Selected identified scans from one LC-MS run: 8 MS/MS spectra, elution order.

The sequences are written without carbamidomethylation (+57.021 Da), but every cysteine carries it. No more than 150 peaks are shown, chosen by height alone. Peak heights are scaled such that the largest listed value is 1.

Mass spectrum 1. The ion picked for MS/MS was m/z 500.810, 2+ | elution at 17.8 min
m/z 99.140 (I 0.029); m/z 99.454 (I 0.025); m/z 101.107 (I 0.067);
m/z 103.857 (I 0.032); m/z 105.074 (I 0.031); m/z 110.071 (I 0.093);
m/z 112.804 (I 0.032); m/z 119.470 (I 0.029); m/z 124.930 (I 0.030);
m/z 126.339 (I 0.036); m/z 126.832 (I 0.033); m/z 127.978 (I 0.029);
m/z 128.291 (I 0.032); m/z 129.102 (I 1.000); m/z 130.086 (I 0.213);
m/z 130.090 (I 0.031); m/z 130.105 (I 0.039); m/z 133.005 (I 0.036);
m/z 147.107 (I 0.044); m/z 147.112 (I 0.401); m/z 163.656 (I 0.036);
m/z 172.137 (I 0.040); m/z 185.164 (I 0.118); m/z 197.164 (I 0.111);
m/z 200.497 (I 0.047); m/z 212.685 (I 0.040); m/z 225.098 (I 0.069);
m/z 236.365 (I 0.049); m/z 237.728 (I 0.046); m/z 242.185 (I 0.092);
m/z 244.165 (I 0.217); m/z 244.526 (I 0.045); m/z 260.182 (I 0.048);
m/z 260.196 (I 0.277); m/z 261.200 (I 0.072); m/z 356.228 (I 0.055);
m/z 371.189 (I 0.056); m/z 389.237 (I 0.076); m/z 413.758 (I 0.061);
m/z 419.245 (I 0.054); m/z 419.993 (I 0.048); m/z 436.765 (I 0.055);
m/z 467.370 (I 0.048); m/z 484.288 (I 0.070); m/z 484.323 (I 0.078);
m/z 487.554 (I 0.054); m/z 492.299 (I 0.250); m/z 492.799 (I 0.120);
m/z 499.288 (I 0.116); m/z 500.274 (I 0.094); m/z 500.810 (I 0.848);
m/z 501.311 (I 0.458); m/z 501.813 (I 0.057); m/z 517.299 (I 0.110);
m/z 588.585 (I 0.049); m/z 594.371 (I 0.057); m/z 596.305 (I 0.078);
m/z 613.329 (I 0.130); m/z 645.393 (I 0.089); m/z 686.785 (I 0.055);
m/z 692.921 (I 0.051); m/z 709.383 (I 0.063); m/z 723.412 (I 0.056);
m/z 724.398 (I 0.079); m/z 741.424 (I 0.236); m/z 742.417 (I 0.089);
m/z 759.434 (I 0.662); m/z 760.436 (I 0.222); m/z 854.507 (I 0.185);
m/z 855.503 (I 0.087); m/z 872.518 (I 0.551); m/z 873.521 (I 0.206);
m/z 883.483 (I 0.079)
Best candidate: KINKQELK
ID confidence: 0.99
Marked peaks:
mz,ion
147.112,y1
260.196,y2
389.237,y3
517.299,y4
645.393,y5
759.434,y6
872.518,y7
436.765,y7^2+
242.185,b2
356.228,b3
484.323,b4
741.424,b6
854.507,b7
129.102,y1-18
130.086,y1-17
499.288,y4-18
594.371,b5-18
723.412,b6-18
724.398,b6-17
419.245,b7-17^2+
101.107,a1
492.299,precursor-17^2+
500.810,precursor^2+
371.189,QEL internal
484.288,INKQ internal
130.105,y1-18 isotope
261.200,y2 isotope
492.799,precursor-17^2+ isotope
501.311,precursor^2+ isotope
501.813,precursor^2+ 2nd isotope
760.436,y6 isotope
855.503,b7 isotope
873.521,y7 isotope

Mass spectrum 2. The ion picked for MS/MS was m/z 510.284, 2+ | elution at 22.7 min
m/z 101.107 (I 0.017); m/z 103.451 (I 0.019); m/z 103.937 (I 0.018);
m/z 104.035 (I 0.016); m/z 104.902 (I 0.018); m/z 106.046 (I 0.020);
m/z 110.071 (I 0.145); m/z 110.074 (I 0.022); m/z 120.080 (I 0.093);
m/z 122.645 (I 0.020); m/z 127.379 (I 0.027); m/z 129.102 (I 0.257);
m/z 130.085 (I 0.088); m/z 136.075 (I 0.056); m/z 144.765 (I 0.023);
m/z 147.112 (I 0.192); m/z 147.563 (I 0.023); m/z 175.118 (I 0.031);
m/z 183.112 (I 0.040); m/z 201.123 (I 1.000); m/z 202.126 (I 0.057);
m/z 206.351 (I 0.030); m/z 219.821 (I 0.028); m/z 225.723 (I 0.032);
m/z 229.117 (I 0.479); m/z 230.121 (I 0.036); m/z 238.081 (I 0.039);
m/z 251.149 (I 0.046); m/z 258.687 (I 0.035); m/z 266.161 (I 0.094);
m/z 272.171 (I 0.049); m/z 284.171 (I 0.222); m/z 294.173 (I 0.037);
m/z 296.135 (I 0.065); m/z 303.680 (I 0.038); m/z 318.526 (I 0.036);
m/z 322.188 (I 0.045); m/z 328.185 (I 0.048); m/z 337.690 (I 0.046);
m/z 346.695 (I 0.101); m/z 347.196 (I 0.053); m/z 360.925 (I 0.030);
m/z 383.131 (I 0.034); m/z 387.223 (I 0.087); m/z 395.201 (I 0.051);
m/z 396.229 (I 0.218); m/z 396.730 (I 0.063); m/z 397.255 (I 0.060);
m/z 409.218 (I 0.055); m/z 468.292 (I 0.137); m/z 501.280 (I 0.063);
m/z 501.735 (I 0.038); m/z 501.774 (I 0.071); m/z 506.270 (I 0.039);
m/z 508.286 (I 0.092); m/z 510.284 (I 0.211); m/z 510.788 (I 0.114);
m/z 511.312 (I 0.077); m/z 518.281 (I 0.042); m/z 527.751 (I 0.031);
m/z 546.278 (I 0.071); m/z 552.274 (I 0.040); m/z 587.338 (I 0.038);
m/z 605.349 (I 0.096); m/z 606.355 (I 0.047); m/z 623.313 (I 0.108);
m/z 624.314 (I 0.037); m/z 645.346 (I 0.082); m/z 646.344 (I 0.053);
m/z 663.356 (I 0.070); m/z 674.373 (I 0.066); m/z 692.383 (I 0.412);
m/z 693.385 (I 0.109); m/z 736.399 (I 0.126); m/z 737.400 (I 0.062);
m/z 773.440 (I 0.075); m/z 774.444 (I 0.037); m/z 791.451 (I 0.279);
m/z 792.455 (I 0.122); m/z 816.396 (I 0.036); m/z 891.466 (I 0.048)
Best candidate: DIVSHAIHK
ID confidence: 0.99
Marked peaks:
mz,ion
147.112,y1
284.171,y2
397.255,y3
468.292,y4
605.349,y5
692.383,y6
346.695,y6^2+
791.451,y7
396.229,y7^2+
229.117,b2
328.185,b3
552.274,b5
623.313,b6
736.399,b7
129.102,y1-18
130.085,y1-17
266.161,y2-18
674.373,y6-18
337.690,y6-18^2+
773.440,y7-18
387.223,y7-18^2+
201.123,a2
501.280,precursor-18^2+
501.774,precursor-17^2+
510.284,precursor^2+
251.149,IH internal
296.135,SHA internal
322.188,HAI internal
395.201,VSHA internal
409.218,SHAI internal
101.107,Imm-K
110.071,Imm-H
202.126,a2 isotope
230.121,b2 isotope
347.196,y6^2+ isotope
396.730,y7^2+ isotope
510.788,precursor^2+ isotope
606.355,y5 isotope
624.314,b6 isotope
693.385,y6 isotope
737.400,b7 isotope
774.444,y7-18 isotope
792.455,y7 isotope

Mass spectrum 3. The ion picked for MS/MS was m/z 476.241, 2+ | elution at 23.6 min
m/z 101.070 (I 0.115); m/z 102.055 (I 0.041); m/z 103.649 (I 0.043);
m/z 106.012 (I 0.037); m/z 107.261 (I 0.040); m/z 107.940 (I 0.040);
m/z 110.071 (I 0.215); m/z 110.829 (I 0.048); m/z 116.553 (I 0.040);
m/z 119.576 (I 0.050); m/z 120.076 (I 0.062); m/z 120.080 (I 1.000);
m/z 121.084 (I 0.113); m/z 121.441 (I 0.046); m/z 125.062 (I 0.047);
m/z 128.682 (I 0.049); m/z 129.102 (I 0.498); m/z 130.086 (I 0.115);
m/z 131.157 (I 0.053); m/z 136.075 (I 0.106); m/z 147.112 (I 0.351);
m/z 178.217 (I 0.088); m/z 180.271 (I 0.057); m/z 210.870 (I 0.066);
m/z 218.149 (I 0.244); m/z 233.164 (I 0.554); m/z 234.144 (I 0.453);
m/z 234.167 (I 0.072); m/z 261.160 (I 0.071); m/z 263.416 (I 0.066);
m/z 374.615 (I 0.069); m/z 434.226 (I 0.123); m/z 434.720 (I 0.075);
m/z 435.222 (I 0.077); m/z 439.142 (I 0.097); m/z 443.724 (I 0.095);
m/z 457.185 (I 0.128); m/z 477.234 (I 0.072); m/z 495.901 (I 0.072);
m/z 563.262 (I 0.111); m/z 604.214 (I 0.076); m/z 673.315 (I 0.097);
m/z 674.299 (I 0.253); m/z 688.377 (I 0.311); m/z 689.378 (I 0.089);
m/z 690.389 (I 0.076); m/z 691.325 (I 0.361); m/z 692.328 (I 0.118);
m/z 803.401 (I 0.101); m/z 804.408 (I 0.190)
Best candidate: FLQESEAK
ID confidence: 0.99
Marked peaks:
mz,ion
147.112,y1
218.149,y2
434.226,y4
563.262,y5
691.325,y6
804.408,y7
261.160,b2
129.102,y1-18
130.086,y1-17
673.315,y6-18
674.299,y6-17
233.164,a2
101.070,Imm-Q
102.055,Imm-E
120.080,Imm-F
121.084,Imm-F isotope
234.167,a2 isotope
692.328,y6 isotope

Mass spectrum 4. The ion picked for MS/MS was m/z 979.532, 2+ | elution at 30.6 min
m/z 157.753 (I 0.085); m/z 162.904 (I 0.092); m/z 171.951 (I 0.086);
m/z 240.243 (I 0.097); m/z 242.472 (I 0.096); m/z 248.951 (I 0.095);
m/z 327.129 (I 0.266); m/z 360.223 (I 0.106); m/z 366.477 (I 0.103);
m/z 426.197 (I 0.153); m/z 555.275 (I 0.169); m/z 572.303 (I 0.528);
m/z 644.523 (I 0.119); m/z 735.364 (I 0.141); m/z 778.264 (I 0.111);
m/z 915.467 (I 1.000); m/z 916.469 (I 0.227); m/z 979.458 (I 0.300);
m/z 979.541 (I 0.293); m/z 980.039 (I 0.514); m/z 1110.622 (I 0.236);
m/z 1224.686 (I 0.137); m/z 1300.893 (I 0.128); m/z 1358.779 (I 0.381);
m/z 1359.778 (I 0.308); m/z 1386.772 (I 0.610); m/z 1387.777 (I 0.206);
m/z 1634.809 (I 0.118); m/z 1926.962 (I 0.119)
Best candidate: LRQENIKVELYPDNVK
ID confidence: 0.90
Marked peaks:
mz,ion
360.223,y3
572.303,y5
735.364,y6
1110.622,b9
1386.772,b11
555.275,y5-17
1358.779,a11
979.541,precursor^2+
327.129,PDN internal
426.197,PDNV internal
980.039,precursor^2+ isotope
1359.778,a11 isotope
1387.777,b11 isotope

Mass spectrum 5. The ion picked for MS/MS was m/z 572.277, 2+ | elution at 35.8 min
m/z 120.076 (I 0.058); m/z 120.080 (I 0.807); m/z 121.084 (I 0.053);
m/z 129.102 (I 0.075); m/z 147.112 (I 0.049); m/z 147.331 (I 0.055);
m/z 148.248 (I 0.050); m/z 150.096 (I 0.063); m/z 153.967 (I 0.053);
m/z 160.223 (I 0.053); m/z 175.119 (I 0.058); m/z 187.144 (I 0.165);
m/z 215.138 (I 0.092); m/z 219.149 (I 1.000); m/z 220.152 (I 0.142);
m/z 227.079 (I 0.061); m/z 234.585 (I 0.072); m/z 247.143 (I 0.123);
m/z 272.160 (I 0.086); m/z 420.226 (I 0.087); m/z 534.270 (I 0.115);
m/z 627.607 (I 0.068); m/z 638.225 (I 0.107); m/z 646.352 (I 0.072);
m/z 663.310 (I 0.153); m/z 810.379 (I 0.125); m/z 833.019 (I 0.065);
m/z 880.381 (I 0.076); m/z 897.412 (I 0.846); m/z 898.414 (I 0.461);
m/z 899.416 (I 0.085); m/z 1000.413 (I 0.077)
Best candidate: FVSFENCLK
ID confidence: 0.99
Marked peaks:
mz,ion
147.112,y1
420.226,y3
534.270,y4
663.310,y5
810.379,y6
897.412,y7
247.143,b2
129.102,y1-18
880.381,y7-17
219.149,a2
120.080,Imm-F
121.084,Imm-F isotope
220.152,a2 isotope
898.414,y7 isotope
899.416,y7 2nd isotope

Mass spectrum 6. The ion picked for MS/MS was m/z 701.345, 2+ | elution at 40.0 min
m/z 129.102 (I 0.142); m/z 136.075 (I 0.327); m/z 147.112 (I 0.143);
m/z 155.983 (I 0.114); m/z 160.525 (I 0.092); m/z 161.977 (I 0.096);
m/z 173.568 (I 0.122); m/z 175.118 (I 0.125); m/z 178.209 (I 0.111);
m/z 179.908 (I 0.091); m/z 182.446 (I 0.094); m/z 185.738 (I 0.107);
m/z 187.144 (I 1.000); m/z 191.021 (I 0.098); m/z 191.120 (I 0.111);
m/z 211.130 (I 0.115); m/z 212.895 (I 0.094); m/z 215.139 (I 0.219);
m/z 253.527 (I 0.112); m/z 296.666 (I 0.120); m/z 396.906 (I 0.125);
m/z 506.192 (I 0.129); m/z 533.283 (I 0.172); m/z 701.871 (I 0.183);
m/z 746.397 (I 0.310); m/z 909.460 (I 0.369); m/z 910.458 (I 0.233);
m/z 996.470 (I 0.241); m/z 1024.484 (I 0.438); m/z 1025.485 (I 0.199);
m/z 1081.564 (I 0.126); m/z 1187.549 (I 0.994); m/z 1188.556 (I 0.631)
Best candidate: TIYDYNVNMLR
ID confidence: 0.99
Marked peaks:
mz,ion
175.118,y1
533.283,y4
746.397,y6
909.460,y7
1024.484,y8
1187.549,y9
215.139,b2
187.144,a2
136.075,Imm-Y
910.458,y7 isotope
1025.485,y8 isotope
1188.556,y9 isotope

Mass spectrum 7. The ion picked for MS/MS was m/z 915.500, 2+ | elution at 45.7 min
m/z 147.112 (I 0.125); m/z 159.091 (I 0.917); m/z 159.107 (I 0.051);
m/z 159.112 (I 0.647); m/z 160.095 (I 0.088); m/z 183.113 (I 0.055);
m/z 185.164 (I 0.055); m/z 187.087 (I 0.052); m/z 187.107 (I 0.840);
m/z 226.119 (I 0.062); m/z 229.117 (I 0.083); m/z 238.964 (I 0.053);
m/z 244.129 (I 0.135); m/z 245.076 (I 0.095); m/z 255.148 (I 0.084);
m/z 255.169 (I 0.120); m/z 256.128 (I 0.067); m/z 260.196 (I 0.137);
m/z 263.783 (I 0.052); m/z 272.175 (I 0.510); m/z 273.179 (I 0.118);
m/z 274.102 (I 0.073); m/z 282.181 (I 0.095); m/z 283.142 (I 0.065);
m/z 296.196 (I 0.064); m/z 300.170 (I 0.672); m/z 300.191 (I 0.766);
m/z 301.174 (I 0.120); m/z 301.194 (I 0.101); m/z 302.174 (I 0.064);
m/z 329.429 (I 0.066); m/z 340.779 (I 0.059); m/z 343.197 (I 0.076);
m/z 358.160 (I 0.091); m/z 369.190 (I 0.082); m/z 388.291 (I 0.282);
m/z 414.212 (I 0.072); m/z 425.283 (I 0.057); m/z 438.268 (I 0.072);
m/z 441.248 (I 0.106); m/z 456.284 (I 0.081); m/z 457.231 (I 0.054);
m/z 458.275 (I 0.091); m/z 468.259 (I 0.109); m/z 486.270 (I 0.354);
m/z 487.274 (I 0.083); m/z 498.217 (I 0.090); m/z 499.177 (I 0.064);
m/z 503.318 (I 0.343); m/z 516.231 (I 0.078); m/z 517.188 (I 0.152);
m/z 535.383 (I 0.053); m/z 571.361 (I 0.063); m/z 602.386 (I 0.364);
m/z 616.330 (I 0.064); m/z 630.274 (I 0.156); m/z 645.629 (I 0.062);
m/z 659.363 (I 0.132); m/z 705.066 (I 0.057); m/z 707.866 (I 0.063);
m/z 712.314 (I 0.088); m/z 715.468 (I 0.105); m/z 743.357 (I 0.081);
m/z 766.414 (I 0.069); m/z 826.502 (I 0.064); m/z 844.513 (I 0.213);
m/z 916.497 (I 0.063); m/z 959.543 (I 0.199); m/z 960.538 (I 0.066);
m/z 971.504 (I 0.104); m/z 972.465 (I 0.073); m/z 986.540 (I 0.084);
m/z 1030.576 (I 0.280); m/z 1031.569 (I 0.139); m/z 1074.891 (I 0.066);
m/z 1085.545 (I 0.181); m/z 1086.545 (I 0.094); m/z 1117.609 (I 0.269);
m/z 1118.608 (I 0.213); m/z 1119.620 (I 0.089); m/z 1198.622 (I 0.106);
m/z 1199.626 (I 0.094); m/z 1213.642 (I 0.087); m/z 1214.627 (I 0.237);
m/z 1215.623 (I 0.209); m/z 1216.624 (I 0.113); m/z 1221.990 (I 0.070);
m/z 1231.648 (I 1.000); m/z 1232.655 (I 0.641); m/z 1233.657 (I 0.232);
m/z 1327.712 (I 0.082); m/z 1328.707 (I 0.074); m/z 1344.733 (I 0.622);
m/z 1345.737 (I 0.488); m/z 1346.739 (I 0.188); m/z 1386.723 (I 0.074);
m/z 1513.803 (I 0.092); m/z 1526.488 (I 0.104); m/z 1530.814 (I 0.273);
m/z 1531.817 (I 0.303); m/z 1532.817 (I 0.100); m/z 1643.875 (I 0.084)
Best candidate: SVIWLNSADEIVDKIK
ID confidence: 0.99
Marked peaks:
mz,ion
147.112,y1
260.196,y2
388.291,y3
503.318,y4
602.386,y5
715.468,y6
844.513,y7
959.543,y8
1030.576,y9
1117.609,y10
1231.648,y11
616.330,y11^2+
1344.733,y12
1530.814,y13
187.107,b2
300.191,b3
486.270,b4
826.502,y7-18
1213.642,y11-18
1214.627,y11-17
282.181,b3-18
468.259,b4-18
159.112,a2
458.275,a4
244.129,DK internal
245.076,DE internal
272.175,IW-28 internal
274.102,SAD internal
300.170,IW internal
343.197,VDK internal
358.160,DEI internal
414.212,WLN internal
456.284,IVDK internal
457.231,DEIV internal
159.091,Imm-W
160.095,Imm-W isotope
273.179,IW-28 internal isotope
301.174,IW internal isotope
301.194,b3 isotope
487.274,b4 isotope
960.538,y8 isotope
1118.608,y10 isotope
1119.620,y10 2nd isotope
1215.623,y11-17 isotope
1216.624,y11-17 2nd isotope
1232.655,y11 isotope
1233.657,y11 2nd isotope
1345.737,y12 isotope
1346.739,y12 2nd isotope
1531.817,y13 isotope
1532.817,y13 2nd isotope

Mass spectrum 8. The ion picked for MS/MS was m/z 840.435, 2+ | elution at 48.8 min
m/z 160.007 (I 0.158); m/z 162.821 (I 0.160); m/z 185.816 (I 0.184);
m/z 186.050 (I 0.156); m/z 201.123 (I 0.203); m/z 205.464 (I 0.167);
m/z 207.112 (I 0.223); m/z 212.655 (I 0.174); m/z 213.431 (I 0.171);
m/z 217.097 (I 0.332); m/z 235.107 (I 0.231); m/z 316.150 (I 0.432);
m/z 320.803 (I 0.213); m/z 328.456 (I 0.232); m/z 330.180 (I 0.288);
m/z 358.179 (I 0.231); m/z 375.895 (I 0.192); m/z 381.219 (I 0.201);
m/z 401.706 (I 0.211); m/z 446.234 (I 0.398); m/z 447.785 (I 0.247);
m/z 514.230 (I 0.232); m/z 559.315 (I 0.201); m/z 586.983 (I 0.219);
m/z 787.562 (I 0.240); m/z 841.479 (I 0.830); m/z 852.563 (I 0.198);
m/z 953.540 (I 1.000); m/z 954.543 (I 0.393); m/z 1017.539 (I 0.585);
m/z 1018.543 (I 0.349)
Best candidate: FSLSDLPIM(ox)TLGANGK
ID confidence: 0.90
Marked peaks:
mz,ion
446.234,y5
559.315,y6
1017.539,y10
235.107,b2
953.540,y10-64
217.097,b2-18
330.180,b3-18
207.112,a2
316.150,LSD internal
358.179,PIM(ox) internal
954.543,y10-64 isotope
1018.543,y10 isotope

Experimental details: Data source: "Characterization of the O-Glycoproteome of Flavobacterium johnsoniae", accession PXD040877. Sample source (organism): Flavobacterium johnsoniae UW101. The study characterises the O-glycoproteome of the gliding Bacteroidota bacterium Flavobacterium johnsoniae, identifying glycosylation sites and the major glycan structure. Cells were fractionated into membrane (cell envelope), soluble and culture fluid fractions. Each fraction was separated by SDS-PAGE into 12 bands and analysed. Recorded for this sample: strain: UW101; extract: SDS-PAGE gel bands, trypsin digest. The peptides come from proteins digested with trypsin. These spectra were measured on Orbitrap Fusion Lumos.